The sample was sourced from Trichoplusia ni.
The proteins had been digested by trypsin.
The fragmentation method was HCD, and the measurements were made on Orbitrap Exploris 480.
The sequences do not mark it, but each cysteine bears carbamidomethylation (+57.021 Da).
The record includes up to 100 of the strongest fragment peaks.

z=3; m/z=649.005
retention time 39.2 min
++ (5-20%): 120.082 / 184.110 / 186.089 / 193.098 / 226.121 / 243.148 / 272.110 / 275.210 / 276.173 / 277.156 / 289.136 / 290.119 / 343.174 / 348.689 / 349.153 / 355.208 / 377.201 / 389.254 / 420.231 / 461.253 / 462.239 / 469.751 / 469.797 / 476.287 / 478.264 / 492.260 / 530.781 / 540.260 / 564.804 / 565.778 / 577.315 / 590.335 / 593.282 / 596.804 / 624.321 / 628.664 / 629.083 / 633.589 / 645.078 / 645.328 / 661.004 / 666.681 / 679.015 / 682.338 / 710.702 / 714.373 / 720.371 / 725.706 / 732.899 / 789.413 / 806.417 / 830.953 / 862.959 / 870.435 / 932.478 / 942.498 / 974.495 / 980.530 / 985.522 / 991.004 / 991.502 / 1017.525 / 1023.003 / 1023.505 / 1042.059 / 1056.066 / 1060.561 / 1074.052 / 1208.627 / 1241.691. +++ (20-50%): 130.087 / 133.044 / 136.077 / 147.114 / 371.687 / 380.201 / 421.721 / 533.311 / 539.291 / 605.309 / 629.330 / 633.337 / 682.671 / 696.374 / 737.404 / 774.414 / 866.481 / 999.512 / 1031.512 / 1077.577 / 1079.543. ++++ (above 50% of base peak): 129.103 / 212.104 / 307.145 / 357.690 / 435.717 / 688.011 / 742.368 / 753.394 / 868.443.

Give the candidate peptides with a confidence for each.
FKGQYLMPNIGYGSNKK
Conf.: 99%

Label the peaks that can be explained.
120.082 → immonium F
129.103 → y1-H2O
130.087 → y1-NH3
136.077 → immonium Y
147.114 → y1
275.210 → y2
276.173 → b2
348.689 → y6++
349.153 → internal-GQY
377.201 → y7++
389.254 → y3
461.253 → b4
462.239 → internal-GQYL
476.287 → y4
530.781 → y10-NH3++
533.311 → y5
539.291 → y10++
624.321 → b5
696.374 → y6
720.371 → b6-NH3
737.404 → b6
753.394 → y7
866.481 → y8
868.443 → b7
980.530 → y9
1060.561 → y10-NH3
1077.577 → y10
1079.543 → b9
1208.627 → y11